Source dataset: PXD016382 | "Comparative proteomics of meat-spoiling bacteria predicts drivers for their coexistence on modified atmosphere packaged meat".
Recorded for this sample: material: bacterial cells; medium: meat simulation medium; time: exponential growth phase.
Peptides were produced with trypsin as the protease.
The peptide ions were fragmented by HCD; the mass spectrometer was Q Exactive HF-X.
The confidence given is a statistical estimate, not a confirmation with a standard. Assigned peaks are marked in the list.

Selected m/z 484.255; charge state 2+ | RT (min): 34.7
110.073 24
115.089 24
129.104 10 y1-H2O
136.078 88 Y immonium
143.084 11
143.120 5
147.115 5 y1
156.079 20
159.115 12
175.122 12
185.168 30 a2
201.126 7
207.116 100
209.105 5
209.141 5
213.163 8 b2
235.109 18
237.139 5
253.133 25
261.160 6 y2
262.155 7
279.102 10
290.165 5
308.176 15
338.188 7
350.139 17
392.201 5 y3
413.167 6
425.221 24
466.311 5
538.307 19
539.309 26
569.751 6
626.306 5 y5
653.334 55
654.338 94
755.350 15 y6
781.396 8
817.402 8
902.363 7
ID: LVEAYMNK
Estimated probability: 99%
Runners-up: none
Modified residues: none
Calculated monoisotopic mass: 966.4845 Da
Explained intensity: 23%
Cleavages seen: 5 of 7
Protein match: Putative transcriptional regulator (BTBSAS_20008, A0A1D2KS64)
Location: 108-115
Neutral mass: 966.495 Da
Residues the ladder does not order: L1-V2, A4-Y5